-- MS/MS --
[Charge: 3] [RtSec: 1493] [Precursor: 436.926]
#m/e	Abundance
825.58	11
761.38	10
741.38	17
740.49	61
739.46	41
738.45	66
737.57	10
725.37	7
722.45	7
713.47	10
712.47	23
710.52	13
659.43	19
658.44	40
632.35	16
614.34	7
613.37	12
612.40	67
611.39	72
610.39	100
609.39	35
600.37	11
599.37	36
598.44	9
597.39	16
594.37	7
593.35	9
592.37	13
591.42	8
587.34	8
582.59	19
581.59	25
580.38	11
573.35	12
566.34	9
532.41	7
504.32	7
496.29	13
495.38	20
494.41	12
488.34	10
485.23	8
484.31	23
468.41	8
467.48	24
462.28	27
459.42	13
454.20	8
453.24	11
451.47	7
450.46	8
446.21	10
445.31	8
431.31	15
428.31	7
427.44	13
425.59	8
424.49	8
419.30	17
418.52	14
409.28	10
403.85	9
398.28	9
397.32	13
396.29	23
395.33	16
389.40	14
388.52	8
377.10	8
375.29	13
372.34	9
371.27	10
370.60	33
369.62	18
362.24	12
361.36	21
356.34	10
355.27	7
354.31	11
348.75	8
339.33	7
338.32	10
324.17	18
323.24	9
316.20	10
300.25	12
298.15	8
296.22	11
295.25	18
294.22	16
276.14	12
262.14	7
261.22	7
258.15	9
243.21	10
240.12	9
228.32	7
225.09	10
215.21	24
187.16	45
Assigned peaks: 276.14 [y2 +EK] | 375.29 [y3 +V] | 462.28 [y4 +S] | 599.37 [y5 +H] | 300.25 [y5++] | 712.47 [y6 +I] | 825.58 [y7 +I] | 371.27 [b3 +KQN] | 484.31 [b4 +I] | 597.39 [b5 +I] | 710.52 [b6 +I] | 424.49 [b7++ +H] | 485.23 [b4 M+1] | 600.37 [y5 M+1] | 713.47 [y6 M+1]
Call: KQNIIIHSVEK [99%]
Intensity explained: 14%; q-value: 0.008; Neutral mass: 1307.756 Da

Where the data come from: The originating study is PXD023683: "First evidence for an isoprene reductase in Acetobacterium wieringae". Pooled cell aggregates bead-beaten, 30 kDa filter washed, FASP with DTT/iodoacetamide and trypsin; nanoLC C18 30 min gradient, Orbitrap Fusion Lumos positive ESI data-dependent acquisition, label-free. Proteins were digested with trypsin. Instrument: Orbitrap Fusion Lumos (fragmentation by HCD). Fragment m/z values are accurate only to about 0.5.